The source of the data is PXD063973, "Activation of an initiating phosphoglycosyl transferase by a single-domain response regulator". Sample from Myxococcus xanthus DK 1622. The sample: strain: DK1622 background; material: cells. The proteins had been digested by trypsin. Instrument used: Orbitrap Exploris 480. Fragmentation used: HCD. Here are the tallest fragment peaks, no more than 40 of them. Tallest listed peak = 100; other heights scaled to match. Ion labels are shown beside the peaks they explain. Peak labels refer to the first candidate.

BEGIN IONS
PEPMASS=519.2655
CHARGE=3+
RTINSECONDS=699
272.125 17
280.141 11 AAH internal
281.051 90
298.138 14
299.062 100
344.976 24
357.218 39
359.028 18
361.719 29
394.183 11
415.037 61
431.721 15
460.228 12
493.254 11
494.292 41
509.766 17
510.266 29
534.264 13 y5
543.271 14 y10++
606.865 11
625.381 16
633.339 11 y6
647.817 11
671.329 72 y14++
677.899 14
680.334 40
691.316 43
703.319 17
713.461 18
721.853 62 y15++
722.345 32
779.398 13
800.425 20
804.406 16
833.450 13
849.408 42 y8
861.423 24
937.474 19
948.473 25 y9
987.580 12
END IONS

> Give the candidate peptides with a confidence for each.
LTGGAAHVTDVSNASR
Confidence: almost certain, 99%
Other candidates: none
Probable co-eluting peptide: AEAAPKPPAPPKPQR/3 at m/z 518.96, with b3 at 272.125 | y5 at 625.381 | b9 at 833.450 | y9 at 987.580